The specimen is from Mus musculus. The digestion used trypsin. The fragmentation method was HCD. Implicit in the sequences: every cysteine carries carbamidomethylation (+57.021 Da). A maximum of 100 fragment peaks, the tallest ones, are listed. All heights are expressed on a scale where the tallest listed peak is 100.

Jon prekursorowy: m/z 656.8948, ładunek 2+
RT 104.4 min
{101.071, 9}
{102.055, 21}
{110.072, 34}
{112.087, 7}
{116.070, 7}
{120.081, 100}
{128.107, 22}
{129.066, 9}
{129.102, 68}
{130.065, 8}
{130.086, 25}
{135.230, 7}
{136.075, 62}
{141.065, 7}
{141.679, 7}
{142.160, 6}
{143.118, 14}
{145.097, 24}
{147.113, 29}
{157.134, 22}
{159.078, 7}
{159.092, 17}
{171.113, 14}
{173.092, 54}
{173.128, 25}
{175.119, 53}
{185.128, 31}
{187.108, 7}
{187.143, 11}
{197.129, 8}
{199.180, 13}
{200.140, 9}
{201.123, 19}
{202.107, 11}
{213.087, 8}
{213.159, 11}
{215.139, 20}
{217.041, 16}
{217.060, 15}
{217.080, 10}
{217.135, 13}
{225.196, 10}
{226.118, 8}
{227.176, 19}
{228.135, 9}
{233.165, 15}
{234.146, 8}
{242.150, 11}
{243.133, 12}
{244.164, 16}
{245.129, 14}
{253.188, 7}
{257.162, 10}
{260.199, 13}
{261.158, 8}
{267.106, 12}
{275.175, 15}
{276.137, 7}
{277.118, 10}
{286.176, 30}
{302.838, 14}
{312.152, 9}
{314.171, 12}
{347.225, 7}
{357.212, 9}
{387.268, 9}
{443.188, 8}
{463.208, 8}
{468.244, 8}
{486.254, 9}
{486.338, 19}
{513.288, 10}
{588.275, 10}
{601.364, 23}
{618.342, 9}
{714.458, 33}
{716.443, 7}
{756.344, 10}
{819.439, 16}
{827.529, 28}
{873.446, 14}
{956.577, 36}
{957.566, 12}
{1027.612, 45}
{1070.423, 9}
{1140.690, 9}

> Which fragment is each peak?
y1 +R (175.119), y3 +LV (387.268), y4 +V (486.338), y5 +D (601.364), y7 +IL (827.529), y8 +E (956.577), y9 +A (1027.612), y10 +L (1140.690), b2 +TA (173.092), b3 +L (286.176), b4 +A (357.212), b5 +E (486.254), y2-NH3 (257.162), b5-H2O (468.244), a2 (145.097), int. LAE (314.171), immonium E (102.055), immonium R-NH3 (112.087)

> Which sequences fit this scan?
1. TALAEILDVLVR | secure, 99%

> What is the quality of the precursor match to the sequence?
The theoretical m/z is 656.8954, which gives an error of -0.9 ppm.

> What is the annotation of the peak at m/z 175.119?
The peak at m/z 175.119 is the ion y1, which here means the last residue (R), charge 1+.